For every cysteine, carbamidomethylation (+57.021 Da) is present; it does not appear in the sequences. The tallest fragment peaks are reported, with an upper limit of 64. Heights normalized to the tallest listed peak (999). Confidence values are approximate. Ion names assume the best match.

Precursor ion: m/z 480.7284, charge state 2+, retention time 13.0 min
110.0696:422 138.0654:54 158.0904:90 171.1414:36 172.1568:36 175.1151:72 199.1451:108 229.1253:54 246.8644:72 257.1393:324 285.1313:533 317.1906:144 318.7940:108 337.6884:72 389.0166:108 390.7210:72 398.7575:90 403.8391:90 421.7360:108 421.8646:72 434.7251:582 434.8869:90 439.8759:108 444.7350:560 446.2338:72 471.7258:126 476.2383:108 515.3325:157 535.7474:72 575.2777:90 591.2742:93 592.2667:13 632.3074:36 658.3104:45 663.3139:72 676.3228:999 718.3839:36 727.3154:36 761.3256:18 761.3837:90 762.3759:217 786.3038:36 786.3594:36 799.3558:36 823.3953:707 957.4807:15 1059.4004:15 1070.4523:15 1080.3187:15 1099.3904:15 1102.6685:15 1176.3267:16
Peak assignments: 317.1906 -> y3; 446.2338 -> y4; 575.2777 -> y5; 676.3228 -> y6; 823.3953 -> y7; 285.1313 -> b2; 158.0904 -> y1-NH3; 229.1253 -> y2-NH3; 658.3104 -> y6-H2O; 257.1393 -> a2; 471.7258 -> precursor-H2O 2+; 110.0696 -> Imm-H
Sequence: HFTEEAAR [99%]
PTMs: none; Calculated monoisotopic mass: 959.4461 Da; Precursor mass error: -4.0 ppm; Bonds covered: 5 of 7

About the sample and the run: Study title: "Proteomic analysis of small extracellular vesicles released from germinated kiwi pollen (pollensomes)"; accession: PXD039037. Organism of origin: Actinidia chinensis. Sample details: material: extracellular vesicles from pollen; treatment: germinated pollen; medium: germination medium (10% sucrose, boric acid, calcium nitrate). Protease: trypsin. MS used: TripleTOF 6600.